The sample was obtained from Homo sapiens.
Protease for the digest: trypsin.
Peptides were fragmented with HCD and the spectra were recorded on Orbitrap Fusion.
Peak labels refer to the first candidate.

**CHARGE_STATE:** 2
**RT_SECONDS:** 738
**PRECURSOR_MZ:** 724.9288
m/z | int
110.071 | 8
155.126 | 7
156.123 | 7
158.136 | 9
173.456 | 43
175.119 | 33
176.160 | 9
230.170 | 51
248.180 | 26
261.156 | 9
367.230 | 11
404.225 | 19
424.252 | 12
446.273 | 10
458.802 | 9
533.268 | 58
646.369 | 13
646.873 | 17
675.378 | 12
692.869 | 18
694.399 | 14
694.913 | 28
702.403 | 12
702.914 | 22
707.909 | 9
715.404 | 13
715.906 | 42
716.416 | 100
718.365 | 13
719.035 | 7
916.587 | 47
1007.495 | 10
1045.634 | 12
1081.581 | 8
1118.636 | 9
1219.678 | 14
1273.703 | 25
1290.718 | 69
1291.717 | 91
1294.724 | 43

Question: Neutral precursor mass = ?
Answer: 1447.843 Da, which is the difference m/z − 1.00728 multiplied by 2.

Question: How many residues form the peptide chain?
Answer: Peptide length = 8 residues.

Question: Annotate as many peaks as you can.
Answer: {"175.119": "y(1)", "404.225": "y(3)", "533.268": "y(4)", "1118.636": "y(7)", "916.587": "b(4)", "1045.634": "b(5)", "716.416": "parent-NH3++", "230.170": "whole tag"}

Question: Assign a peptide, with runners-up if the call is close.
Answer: (tmt)-TLK(tmt)DEQTR
How sure: high
Also possible: none found

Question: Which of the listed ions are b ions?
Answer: b4 and b5.